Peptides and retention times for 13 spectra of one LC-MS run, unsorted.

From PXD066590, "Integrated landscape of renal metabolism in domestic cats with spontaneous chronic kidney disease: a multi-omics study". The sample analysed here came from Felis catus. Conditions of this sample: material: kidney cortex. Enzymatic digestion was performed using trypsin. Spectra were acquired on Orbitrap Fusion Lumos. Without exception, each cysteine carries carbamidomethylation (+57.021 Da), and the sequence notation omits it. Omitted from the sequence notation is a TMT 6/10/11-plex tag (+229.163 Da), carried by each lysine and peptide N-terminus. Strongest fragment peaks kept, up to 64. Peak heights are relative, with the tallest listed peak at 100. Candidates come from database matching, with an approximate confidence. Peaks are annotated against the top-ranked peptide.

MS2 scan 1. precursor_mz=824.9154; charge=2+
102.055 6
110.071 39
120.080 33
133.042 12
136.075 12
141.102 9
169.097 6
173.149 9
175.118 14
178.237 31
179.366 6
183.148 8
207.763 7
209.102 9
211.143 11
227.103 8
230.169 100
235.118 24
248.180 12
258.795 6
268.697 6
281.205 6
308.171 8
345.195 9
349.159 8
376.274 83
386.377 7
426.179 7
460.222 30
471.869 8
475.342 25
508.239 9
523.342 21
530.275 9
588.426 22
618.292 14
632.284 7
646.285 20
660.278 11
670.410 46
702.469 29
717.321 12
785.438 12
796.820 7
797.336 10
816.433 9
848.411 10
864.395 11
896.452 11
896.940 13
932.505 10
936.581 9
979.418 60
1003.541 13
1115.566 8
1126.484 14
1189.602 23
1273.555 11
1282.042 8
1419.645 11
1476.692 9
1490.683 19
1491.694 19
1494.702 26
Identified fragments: 102.06 is imm E, 120.08 is imm F, 230.17 is intact tag, 345.20 is b1, 376.27 is y1, 460.22 is b2, 523.34 is y2, 618.29 is a4, 646.29 is b4, 670.41 is y3, 717.32 is b5, 785.44 is y4, 864.40 is b6, 932.51 is y5, 979.42 is b7, 1003.54 is y6, 1115.57 is y7-NH3, 1126.48 is b8, 1189.60 is y8, 1273.56 is b9
Peptide call: DDGEAFDFFK
Certainty: very high, 99%
RT: 141.0 min

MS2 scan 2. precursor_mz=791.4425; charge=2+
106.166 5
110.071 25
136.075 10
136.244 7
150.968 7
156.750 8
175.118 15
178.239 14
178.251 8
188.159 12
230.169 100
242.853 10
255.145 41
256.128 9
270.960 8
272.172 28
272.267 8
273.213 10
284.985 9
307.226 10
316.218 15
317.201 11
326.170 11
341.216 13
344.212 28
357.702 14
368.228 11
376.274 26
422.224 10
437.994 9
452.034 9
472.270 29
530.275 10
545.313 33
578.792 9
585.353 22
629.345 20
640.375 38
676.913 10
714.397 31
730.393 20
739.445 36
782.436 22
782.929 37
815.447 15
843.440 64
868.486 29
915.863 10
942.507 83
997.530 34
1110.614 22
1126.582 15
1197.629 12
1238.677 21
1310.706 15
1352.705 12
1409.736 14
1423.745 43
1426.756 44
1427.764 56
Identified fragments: 175.12 is y1, 230.17 is intact tag, 255.15 is y2-NH3, 256.13 is int PSA, 272.17 is y2, 316.22 is a1, 326.17 is int EVP, 344.21 is b1, 368.23 is y3-NH3, 472.27 is b2, 585.35 is b3, 640.38 is y6, 714.40 is b4, 739.45 is y7, 782.44 is precursor-H2O++, 782.93 is precursor-NH3++, 815.45 is a5, 843.44 is b5, 868.49 is y8, 942.51 is b6, 997.53 is y9, 1110.61 is y10, 1126.58 is b8, 1197.63 is b9, 1238.68 is y11, 1310.71 is b10
Peptide call: NQLEEVPSALPR
Certainty: very high, 99%
RT: 80.3 min

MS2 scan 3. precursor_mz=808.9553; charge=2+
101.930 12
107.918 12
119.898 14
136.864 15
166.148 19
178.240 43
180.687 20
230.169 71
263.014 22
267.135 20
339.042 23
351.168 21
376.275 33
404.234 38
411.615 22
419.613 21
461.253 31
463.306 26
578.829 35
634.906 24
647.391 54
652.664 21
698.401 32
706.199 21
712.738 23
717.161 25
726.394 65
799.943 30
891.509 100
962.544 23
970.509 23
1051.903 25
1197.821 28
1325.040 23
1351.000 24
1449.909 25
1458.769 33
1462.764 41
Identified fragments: 230.17 is intact tag, 376.28 is y1, 404.23 is b2, 461.25 is b3, 463.31 is y2, 578.83 is y9++, 647.39 is y4, 698.40 is a6, 726.39 is b6, 799.94 is precursor-H2O++, 891.51 is y6, 962.54 is y7, 970.51 is b8
Peptide call: SSGPPAPFPSSK
Certainty: very high, 99%
RT: 56.1 min

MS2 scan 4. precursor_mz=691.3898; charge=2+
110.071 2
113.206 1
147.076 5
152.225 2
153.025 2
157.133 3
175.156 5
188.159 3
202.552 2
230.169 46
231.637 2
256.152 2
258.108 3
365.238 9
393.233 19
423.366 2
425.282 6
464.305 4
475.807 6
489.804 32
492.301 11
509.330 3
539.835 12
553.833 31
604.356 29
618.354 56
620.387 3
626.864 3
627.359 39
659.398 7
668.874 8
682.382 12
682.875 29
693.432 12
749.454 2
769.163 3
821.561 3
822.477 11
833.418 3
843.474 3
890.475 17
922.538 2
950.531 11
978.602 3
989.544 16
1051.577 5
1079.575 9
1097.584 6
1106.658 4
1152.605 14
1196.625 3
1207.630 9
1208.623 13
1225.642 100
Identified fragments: 147.08 is y1, 230.17 is intact tag, 258.11 is y2-H2O, 365.24 is a1, 393.23 is b1, 464.31 is a2, 489.80 is b4++, 492.30 is b2, 553.83 is b5++, 618.35 is b6++, 682.38 is precursor-H2O++, 682.88 is precursor-NH3++, 821.56 is a3, 890.48 is y5, 978.60 is b4, 989.54 is y6, 1106.66 is b5
Peptide call: YVKEQEQ
Certainty: high, 95%
RT: 26.1 min

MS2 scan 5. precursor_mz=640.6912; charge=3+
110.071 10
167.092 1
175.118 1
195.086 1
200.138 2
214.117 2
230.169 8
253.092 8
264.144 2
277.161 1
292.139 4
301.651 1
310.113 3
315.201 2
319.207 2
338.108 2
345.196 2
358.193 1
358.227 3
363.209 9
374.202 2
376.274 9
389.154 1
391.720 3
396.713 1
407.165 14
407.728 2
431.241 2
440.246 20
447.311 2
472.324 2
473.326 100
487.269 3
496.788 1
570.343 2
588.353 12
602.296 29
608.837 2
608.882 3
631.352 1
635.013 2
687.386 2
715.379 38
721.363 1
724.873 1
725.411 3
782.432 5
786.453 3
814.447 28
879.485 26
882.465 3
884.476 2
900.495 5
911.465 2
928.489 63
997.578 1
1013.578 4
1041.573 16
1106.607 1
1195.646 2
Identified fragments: 110.07 is imm H, 167.09 is int GH-CO, 195.09 is int GH, 214.12 is int VN, 230.17 is intact tag, 253.09 is int HD, 292.14 is int PGH, 310.11 is int GHD, 358.23 is b1, 363.21 is y4++, 376.27 is y1, 391.72 is y5++, 407.17 is int PGHD, 431.24 is y6-H2O++, 440.25 is y6++, 473.33 is y2, 487.27 is b2, 496.79 is y7++, 570.34 is y3-H2O, 588.35 is y3, 602.30 is b3, 635.01 is precursor-NH3+++, 687.39 is a4, 715.38 is b4, 725.41 is y4, 782.43 is y5, 786.45 is a5, 814.45 is b5, 879.49 is y6, 900.50 is a6, 911.47 is b6-NH3, 928.49 is b6, 1013.58 is a7, 1041.57 is b7, 1106.61 is y8, 1195.65 is b9
Peptide call: QEDLVNIPGHDPK
Certainty: very high, 99%
RT: 55.5 min

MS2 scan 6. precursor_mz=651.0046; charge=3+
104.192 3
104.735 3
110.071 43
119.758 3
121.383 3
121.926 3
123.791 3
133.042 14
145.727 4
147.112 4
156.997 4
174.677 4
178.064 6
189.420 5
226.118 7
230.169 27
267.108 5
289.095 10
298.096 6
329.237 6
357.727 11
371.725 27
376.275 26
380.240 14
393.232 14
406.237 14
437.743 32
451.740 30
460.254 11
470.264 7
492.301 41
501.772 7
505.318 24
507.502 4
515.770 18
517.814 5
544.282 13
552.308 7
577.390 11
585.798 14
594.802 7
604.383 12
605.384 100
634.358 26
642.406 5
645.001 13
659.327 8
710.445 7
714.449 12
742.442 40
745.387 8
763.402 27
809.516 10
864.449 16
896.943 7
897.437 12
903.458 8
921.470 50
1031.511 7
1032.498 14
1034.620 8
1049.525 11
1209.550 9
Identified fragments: 110.07 is imm H, 133.04 is imm C(cam), 230.17 is intact tag, 289.10 is int CQ, 298.10 is int HC, 371.73 is b4++, 376.28 is y1, 393.23 is b1, 451.74 is b5++, 492.30 is b2, 505.32 is y2, 515.77 is b6++, 544.28 is b7++, 577.39 is a3, 585.80 is b8-H2O++, 594.80 is b8++, 605.38 is b3, 634.36 is y3, 645.00 is precursor-H2O+++, 659.33 is b9++, 714.45 is a4, 742.44 is b4, 745.39 is y4-H2O, 763.40 is y4, 864.45 is y5, 903.46 is y6-H2O, 921.47 is y6, 1031.51 is y7-H2O, 1032.50 is y7-NH3, 1049.53 is y7, 1209.55 is y8
Peptide call: YVLHCQGTEEEK
Certainty: very high, 99%
RT: 30.1 min

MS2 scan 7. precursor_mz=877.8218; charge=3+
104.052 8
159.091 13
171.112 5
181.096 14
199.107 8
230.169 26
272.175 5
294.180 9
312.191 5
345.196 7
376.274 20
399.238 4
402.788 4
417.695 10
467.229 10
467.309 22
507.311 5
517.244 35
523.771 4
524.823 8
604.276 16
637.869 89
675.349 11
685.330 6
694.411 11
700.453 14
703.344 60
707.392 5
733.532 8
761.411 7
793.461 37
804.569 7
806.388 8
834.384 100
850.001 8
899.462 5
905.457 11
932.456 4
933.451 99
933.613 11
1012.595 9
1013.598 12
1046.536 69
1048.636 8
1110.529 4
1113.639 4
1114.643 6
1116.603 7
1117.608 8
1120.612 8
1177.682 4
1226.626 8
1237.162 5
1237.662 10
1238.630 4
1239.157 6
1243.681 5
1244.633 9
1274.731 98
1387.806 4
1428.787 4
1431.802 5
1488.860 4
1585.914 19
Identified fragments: 104.05 is imm M, 171.11 is int PT-CO, 181.10 is int PT-H2O, 199.11 is int PT, 230.17 is intact tag, 294.18 is int LPT-H2O, 312.19 is int LPT, 345.20 is b1, 376.27 is y1, 402.79 is y3++, 467.31 is y4++, 517.24 is b3, 524.82 is y5++, 604.28 is b4, 637.87 is y7++, 675.35 is a5, 685.33 is b5-H2O, 694.41 is y8++, 703.34 is b5, 733.53 is y2, 793.46 is y10++, 804.57 is y3, 806.39 is a6, 834.38 is b6, 850.00 is y11++, 899.46 is int PEDEAK, 905.46 is a7, 933.45 is b7, 933.61 is y4, 1046.54 is b8, 1048.64 is y5, 1177.68 is y6, 1226.63 is b10-H2O, 1244.63 is b10, 1274.73 is y7, 1387.81 is y8, 1488.86 is y9, 1585.91 is y10
Peptide call: DGDSVMVLPTIPEDEAKK
Certainty: very high, 99%
RT: 119.5 min

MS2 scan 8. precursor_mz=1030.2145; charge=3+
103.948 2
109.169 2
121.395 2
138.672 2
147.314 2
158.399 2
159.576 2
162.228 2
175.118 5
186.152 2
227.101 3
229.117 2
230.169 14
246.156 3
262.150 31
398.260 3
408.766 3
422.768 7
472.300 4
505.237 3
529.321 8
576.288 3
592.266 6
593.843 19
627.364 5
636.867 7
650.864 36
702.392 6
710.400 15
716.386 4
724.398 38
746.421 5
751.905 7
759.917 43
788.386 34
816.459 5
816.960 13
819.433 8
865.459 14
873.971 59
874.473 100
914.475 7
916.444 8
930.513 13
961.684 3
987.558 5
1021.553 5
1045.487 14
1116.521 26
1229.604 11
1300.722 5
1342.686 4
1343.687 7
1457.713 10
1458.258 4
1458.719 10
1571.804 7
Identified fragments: 175.12 is y1, 229.12 is int EV, 230.17 is intact tag, 262.15 is y2, 422.77 is b3++, 472.30 is b4++, 505.24 is y5, 529.32 is b5++, 592.27 is y6, 593.84 is b6++, 650.86 is b7++, 724.40 is b8++, 759.92 is b9++, 788.39 is y8, 816.46 is b10++, 865.46 is b11-NH3++, 873.97 is b11++, 874.47 is b11++ M+1, 916.44 is y9, 930.51 is b12++, 1045.49 is y10, 1116.52 is y11, 1229.60 is y12, 1300.72 is b7, 1342.69 is y13, 1457.71 is y14, 1458.72 is y14 M+1
Peptide call: QKEVNENFAIDLIAEQPVSGADSR
Certainty: very high, 99%
RT: 128.0 min

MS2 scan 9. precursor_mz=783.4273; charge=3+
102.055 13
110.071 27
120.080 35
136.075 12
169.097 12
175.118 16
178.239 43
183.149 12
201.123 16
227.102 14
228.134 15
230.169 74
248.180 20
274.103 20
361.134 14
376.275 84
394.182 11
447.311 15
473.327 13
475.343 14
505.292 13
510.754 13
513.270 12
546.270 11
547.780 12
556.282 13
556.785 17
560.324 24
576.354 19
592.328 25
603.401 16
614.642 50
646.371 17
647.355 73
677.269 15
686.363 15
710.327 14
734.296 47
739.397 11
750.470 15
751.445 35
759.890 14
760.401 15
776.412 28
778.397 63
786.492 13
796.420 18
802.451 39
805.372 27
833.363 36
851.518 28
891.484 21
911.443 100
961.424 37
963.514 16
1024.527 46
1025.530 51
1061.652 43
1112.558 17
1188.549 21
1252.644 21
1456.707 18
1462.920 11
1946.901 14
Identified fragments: 120.08 is imm F, 230.17 is intact tag, 376.28 is y1, 475.34 is y2, 603.40 is y3, 677.27 is b4, 734.30 is b5, 750.47 is y4, 805.37 is a6, 833.36 is b6, 851.52 is y5, 961.42 is b7, 1061.65 is y7, 1188.55 is b9
Peptide call: GDCDGVQINVPITFQVK
Certainty: very high, 99%
RT: 143.4 min

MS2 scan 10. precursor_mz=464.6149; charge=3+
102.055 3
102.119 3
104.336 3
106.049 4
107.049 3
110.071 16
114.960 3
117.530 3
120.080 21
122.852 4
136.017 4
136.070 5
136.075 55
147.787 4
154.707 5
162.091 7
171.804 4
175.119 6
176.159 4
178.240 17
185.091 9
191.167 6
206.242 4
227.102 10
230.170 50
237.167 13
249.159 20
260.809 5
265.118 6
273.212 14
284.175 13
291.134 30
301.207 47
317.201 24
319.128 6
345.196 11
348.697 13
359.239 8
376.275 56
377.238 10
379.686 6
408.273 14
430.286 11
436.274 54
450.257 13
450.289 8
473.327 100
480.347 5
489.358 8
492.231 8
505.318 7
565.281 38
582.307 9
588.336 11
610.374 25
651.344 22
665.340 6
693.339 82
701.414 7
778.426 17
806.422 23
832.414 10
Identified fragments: 136.08 is imm Y, 230.17 is intact tag, 237.17 is y2++, 376.28 is y1, 450.26 is b2, 473.33 is y2, 565.28 is b3, 665.34 is a4, 693.34 is b4, 778.43 is a5, 806.42 is b5
Peptide call: GYDQIIPK
Certainty: very high, 98%
RT: 83.1 min

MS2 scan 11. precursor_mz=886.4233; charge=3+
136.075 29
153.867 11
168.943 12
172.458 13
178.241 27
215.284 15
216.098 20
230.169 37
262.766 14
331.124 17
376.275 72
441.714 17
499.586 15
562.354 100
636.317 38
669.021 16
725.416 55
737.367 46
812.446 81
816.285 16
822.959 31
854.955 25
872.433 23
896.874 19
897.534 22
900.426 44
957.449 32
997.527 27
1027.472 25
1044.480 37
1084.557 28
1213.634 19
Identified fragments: 136.08 is imm Y, 216.10 is int QS, 230.17 is intact tag, 331.12 is int AGSD, 376.28 is y1, 562.35 is y2, 636.32 is b3, 725.42 is y3, 737.37 is b4, 812.45 is y4, 872.43 is a5, 900.43 is b5, 957.45 is b6, 997.53 is y6, 1044.48 is b7, 1084.56 is y7
Peptide call: QYDTYGSAGSDAGASGQSYWK
Certainty: very high, 99%
RT: 93.7 min

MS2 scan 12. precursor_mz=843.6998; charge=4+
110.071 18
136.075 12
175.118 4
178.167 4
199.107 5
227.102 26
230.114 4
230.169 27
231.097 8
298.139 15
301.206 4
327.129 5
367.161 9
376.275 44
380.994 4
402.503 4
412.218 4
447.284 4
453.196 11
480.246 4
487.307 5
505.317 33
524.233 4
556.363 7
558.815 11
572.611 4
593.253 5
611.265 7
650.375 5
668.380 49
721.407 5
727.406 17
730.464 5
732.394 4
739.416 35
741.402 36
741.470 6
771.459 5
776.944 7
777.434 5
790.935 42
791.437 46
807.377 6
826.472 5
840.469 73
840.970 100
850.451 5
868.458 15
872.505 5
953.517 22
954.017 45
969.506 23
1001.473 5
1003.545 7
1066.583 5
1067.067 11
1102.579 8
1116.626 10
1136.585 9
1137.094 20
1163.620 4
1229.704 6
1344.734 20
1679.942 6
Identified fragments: 110.07 is imm H, 136.08 is imm Y, 199.11 is int PE-CO, 227.10 is int PE, 230.17 is intact tag, 231.10 is int TE, 298.14 is int PEA, 301.21 is b1, 376.28 is y1, 453.20 is int PEPE, 487.31 is y2-H2O, 505.32 is y2, 524.23 is int PEPEA, 556.36 is b4, 611.27 is int PEPEAS, 650.38 is y3-H2O, 668.38 is y3, 721.41 is y4-H2O, 732.39 is b13-H2O++, 739.42 is y4, 741.40 is b13++, 771.46 is b7, 790.94 is b14++, 791.44 is b14++ M+1, 840.47 is b15++, 840.97 is b15++ M+1, 850.45 is y5-H2O, 868.46 is y5, 872.51 is b8, 953.52 is b17++, 954.02 is b17++ M+1, 969.51 is y6, 1003.55 is b9, 1116.63 is b10, 1136.59 is b21-H2O++, 1137.09 is b21-H2O++ M+1, 1229.70 is b11, 1344.73 is b12, 1679.94 is b15
Peptide call: AALAGGTTMIIDHVVPEPEASLTEAYEK
Certainty: very high, 99%
RT: 144.9 min

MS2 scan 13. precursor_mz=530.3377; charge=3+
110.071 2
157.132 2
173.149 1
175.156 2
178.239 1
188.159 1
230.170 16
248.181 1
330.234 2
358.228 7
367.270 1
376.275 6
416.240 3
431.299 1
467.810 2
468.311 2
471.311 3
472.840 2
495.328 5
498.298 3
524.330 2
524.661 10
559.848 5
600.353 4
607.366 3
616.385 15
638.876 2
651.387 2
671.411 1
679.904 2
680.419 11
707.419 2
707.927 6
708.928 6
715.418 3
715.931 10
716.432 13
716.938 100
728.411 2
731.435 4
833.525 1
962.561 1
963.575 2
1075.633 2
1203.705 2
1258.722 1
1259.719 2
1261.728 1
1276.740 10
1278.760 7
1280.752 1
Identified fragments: 230.17 is intact tag, 330.23 is a1, 358.23 is b1, 367.27 is y2++, 376.28 is y1, 431.30 is y3++, 471.31 is b2, 495.33 is y4++, 524.33 is precursor-H2O+++, 524.66 is precursor-NH3+++, 559.85 is y5++, 600.35 is b3, 607.37 is b6++, 616.39 is y6++, 728.41 is b4
Peptide call: QIEQQKK
Certainty: very high, 99%
RT: 23.0 min